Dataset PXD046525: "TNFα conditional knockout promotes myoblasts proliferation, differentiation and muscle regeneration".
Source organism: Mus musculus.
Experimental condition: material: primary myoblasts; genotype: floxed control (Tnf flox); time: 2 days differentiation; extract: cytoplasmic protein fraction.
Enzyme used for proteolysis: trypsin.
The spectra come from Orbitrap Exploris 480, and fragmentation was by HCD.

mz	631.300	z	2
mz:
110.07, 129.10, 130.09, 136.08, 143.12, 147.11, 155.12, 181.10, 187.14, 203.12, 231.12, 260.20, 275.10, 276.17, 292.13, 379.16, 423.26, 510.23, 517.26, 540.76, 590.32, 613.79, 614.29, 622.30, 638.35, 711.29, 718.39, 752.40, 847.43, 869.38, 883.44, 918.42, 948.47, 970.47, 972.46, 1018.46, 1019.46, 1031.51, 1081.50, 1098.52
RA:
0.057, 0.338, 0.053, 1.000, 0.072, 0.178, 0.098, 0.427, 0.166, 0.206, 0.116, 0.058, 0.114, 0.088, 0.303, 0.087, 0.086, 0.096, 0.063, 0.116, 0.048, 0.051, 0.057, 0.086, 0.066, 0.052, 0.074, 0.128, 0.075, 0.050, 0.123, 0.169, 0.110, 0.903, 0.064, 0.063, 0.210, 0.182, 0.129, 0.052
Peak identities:
147.11: y1
260.20: y2
423.26: y3
638.35: y5
752.40: y6
883.44: y7
970.47: y8
1098.52: y9
292.13: b2
379.16: b3
711.29: b6
129.10: y1-18
130.09: y1-17
1081.50: y9-17
540.76: y9-18^2
275.10: b2-17
136.08: immonium Y
Candidate: YQSMNSQYLK (prob. 99%)
PTMs: none; Formula: C55H84N14O18S; Monoisotopic mass: 1260.5809 Da; Intensity explained: 59%; Bond coverage: 9 of 9; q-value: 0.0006; Protein match: Lysosomal protective protein (Ctsa, P16675); Observed mass: 1260.585 Da; Specificity: one end was not made by the enzyme; Residues whose order the peaks leave open: none